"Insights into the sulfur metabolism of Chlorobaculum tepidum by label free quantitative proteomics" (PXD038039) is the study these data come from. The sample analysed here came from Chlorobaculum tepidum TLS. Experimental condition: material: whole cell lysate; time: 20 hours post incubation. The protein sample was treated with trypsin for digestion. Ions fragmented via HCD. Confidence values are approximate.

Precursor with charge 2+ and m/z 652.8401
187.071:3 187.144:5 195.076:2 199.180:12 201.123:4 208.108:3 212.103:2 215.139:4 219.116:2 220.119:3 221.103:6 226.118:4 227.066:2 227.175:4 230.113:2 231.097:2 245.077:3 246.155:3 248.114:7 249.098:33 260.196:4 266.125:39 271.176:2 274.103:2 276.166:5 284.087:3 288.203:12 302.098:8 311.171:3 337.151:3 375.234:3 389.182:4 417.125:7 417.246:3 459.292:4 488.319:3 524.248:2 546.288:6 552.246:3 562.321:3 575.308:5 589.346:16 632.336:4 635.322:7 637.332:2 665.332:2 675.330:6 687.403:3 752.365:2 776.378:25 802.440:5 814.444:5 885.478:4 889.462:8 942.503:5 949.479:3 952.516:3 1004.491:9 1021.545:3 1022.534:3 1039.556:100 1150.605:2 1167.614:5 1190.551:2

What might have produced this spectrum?
HQPQYYLSLR
Match probability: 99%

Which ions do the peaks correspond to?
201.123 int. LS, 226.118 int. QP, 248.114 b2-H2O, 249.098 b2-NH3, 266.125 b2, 271.176 y2-NH3, 288.203 y2, 375.234 y3, 389.182 int. PQY, 488.319 y4, 552.246 int. PQYY, 575.308 y9-H2O++, 665.332 int. PQYYL, 752.365 int. PQYYLS, 814.444 y6, 942.503 y7, 1021.545 y8-H2O, 1022.534 y8-NH3, 1039.556 y8, 1167.614 y9

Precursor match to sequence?
Error -1.3 ppm vs. calculated m/z 652.8409.